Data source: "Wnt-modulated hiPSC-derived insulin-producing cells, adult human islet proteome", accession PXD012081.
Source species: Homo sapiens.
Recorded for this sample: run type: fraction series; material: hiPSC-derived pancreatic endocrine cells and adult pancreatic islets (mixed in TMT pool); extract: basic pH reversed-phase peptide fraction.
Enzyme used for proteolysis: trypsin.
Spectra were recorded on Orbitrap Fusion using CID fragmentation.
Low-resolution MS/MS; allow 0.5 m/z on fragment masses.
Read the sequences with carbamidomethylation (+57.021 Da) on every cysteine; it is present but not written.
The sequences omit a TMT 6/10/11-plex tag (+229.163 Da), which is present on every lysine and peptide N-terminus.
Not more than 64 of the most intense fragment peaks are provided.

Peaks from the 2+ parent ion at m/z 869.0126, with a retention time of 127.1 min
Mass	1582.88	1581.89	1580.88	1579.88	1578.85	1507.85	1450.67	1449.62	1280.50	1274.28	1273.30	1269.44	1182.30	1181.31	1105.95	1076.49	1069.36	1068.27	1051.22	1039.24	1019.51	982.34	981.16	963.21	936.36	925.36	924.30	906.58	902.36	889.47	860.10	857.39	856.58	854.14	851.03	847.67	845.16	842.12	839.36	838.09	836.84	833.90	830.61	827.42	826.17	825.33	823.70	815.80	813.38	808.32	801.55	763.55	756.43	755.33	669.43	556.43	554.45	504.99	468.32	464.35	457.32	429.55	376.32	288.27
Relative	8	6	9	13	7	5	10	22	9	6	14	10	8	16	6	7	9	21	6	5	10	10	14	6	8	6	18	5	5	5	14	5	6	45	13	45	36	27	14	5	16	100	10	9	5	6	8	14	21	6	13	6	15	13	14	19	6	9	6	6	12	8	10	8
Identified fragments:
ion	m/z
y4+	468.32
y7+	755.33
y10+	1068.27
y11+	1181.31
y12+	1280.50
b3+	457.32
b4+	556.43
b5+	669.43
b6+	756.43
b11+	1269.44
p-H2O++	860.10
y11+ 13C	1182.30
Peptide call: GGLVISPESLSPPVR, 0.99
Share of listed intensity explained: 19%
Bonds covered: 6 of 14
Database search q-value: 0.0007
Protein: Acyl-CoA dehydrogenase family member 10 (ACAD10, Q6JQN1)
Organism: Homo sapiens
Precursor neutral mass: 1736.011 Da